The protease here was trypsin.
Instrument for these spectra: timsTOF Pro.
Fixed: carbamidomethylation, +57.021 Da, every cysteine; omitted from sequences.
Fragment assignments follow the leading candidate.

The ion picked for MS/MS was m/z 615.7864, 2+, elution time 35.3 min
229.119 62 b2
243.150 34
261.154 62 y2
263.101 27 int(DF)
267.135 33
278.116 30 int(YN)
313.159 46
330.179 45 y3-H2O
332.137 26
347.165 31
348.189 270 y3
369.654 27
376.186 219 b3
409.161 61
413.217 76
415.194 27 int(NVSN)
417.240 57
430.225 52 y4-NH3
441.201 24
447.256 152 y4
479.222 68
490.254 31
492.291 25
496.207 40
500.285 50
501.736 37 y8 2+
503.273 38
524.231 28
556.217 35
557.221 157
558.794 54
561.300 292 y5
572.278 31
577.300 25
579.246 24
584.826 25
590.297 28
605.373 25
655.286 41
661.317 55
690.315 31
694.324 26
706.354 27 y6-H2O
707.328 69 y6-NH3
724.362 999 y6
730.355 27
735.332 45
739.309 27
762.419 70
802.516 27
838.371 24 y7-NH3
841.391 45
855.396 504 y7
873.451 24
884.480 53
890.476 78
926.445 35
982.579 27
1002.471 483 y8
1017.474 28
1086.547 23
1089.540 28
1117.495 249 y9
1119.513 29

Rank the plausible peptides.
{"LDFMYNVSNK": 0.90}

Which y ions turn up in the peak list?
y2, y3, y4, y5, y6, y7, y8 and y9.

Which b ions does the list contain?
b2 and b3.